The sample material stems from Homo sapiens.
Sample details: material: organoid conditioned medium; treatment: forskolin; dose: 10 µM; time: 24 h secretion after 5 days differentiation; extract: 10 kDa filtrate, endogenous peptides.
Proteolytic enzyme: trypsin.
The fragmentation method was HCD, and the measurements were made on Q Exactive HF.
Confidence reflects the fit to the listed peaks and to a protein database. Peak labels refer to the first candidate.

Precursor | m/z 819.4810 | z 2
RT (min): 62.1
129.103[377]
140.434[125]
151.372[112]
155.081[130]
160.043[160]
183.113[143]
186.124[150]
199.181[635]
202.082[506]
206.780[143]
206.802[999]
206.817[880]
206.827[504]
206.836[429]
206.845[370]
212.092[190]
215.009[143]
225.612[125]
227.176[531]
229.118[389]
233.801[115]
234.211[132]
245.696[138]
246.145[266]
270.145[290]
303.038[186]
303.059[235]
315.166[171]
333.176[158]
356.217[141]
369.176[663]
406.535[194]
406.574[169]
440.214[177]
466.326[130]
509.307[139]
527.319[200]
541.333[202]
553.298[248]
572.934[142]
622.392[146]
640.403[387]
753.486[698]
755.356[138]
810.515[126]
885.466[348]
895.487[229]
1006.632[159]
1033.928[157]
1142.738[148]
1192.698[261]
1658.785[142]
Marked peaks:
mz,ion
246.15,y2
333.18,y3
885.47,y9
227.18,b2
356.22,b3
541.33,b5
640.40,b6
753.49,b7
1006.63,b10
1192.70,b12
229.12,y2-NH3
315.17,y3-H2O
622.39,b6-H2O
199.18,a2
369.18,int(PGVD)
440.21,int(PGVDA)
553.30,int(PGVDAL)
ID: LLEGKVLPGVDALSNI
Reliability: confident, 99%
Next best: none
Formula: C74H128N18O23
Mass error: +4.6 ppm
Matched intensity: 40%
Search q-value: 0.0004
Organism: Homo sapiens
Neutral mass: 1636.947 Da
Termini: one end was not made by the enzyme
Order not fixed by the main ion series: G4-K5, P8-V10, D11-A12, N15-I16